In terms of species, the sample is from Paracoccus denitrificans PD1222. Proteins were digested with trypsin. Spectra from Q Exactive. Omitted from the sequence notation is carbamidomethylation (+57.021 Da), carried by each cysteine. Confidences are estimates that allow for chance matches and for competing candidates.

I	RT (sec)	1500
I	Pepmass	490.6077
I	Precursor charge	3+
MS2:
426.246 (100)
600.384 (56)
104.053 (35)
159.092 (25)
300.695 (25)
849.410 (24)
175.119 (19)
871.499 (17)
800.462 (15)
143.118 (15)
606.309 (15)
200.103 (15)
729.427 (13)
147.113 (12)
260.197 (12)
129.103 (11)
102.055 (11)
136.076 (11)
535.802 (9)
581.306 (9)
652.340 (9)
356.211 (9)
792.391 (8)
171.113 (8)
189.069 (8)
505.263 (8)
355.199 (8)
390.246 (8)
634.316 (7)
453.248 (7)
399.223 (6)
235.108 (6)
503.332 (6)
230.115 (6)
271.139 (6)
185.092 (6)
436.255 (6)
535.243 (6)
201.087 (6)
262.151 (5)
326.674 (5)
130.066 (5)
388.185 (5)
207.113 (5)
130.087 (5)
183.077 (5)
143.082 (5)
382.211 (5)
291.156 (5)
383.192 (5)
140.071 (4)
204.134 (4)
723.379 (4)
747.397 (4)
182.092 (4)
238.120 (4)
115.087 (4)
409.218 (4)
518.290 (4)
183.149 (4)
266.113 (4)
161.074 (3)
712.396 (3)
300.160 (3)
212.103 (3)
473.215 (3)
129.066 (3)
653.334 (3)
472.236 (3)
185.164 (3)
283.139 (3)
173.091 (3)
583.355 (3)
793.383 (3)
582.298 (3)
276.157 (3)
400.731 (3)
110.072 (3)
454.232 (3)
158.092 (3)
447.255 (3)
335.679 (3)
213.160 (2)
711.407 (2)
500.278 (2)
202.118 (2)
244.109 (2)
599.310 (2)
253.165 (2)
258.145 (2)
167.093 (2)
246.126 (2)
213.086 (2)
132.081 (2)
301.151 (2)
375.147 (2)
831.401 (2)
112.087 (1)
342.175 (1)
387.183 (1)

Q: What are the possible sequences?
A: QTAVAQAAEPLSKR [99%]

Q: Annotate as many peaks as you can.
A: {"y_5": 600.384, "y_5²⁺": 300.695, "y_1": 175.119, "y_8": 871.499, "y_7": 800.462, "y_6": 729.427, "imm E": 102.055, "y_10²⁺": 535.802, "b_6-H2O": 581.306, "b_7-H2O": 652.340, "y_6-H2O²⁺": 356.211, "y_3": 390.246, "b_5-H2O": 453.248, "y_4": 503.332, "b_2": 230.115, "AQA internal": 271.139, "y_8²⁺": 436.255, "b_4-H2O": 382.211, "b_4-NH3": 383.192, "b_8-H2O": 723.379, "y_6-NH3": 712.396, "b_2-H2O": 212.103, "b_3-H2O": 283.139, "y_5-NH3": 583.355, "y_7²⁺": 400.731, "b_5-NH3": 454.232, "y_1-NH3": 158.092, "y_6-H2O": 711.407, "y_9²⁺": 500.278, "a_2": 202.118, "b_6": 599.310, "b_2-NH3": 213.086, "b_3": 301.151, "imm R-NH3": 112.087, "AQAA internal": 342.175}
Further peaks fit a co-eluting peptide: MGWTTQEK, 2+, precursor 490.73. Ions: y_1 147.113, b_2 189.069, y_2 276.157, b_3 375.147, y_4 505.263, y_5 606.309, y_6 792.391, y_7 849.410